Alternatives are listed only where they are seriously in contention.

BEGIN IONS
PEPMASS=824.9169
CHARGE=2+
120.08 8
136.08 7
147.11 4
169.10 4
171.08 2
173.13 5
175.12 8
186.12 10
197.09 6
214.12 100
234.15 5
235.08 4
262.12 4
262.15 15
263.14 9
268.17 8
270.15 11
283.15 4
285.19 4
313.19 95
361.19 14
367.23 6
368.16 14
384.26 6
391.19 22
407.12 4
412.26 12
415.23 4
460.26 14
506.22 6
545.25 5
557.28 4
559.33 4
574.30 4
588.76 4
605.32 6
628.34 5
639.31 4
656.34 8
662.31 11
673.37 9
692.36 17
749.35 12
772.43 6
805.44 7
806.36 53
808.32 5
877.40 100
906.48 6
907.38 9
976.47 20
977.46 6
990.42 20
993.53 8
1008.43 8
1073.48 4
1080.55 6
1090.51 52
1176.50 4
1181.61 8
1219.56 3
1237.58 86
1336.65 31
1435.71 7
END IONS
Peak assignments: 175.12 is y1, 262.15 is y2, 391.19 is y3, 506.22 is y4, 662.31 is y6, 749.35 is y7, 806.36 is y8, 877.40 is y9, 976.47 is y10, 1090.51 is y11, 1237.58 is y12, 1336.65 is y13, 1435.71 is y14, 214.12 is b2, 313.19 is b3, 412.26 is b4, 559.33 is b5, 673.37 is b6, 772.43 is b7, 197.09 is b2-NH3, 656.34 is b6-NH3, 186.12 is a2, 285.19 is a3, 384.26 is a4, 262.12 is int FN, 361.19 is int VFN, 460.26 is int NVVF, 120.08 is imm. F
Ranked matches:
#1 VNVVFNVAGSGVDESR | 99%
Formula: C70H113N21O25
Precursor mass error: -1.5 ppm
Matched intensity: 76%
Backbone bonds with an ion: 13 of 15
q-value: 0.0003
Organism: Sordaria macrospora
Observed mass: 1647.819 Da

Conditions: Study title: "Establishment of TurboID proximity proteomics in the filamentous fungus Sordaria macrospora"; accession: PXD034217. Sample from Sordaria macrospora. Sample details: material: mycelium; medium: Sordaria Westergaard's medium with 50 nM biotin and 40 mg/L arginine; time: 4 days growth; treatment: biotin boost 10 µM, 30 min; extract: biotin affinity purification (Strep-Tactin). For digestion, trypsin was used. Instrument | Q Exactive HF. Peaks come from MaxQuant's processed lists, in which most multiply charged fragments are given as 1+.